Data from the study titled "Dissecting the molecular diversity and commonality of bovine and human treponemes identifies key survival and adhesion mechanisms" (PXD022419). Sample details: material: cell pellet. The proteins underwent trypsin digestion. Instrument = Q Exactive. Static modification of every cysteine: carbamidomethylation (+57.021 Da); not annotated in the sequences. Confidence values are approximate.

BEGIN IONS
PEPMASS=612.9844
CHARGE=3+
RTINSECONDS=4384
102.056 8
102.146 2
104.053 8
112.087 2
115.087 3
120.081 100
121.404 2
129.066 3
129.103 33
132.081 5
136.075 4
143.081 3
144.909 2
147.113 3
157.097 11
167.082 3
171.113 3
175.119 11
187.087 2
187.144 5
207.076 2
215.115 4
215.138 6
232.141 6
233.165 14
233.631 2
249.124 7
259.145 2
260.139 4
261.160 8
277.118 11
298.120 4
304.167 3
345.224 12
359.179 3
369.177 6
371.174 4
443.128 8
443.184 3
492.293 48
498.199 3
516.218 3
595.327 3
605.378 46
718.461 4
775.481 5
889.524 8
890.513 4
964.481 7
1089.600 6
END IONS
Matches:
* GVFEPSMAENGLIFLGR [high]
Modifications: none | Monoisotopic mass: 1835.9240 Da | Precursor mass error: +4.0 ppm | Backbone bonds with an ion: 11 of 16 | Source protein: DUF1957 domain-containing protein (FUT82_06130, A0A0B7GR54) | Precursor neutral mass: 1835.931 Da
Annotation: immonium E (102.056) | immonium M (104.053) | immonium R-NH3 (112.087) | immonium F (120.081) | a2 (129.103) | b2 (157.097) | int GL (171.113) | y1 (175.119) | y2-NH3 (215.115) | y2 (232.141) | int IF-CO (233.165) | int FE-CO (249.124) | int IF (261.160) | int FE (277.118) | b3 (304.167) | y3 (345.224) | y4 (492.293) | y5 (605.378) | y6 (718.461) | y7 (775.481) | y8 (889.524) | y10 (1089.600)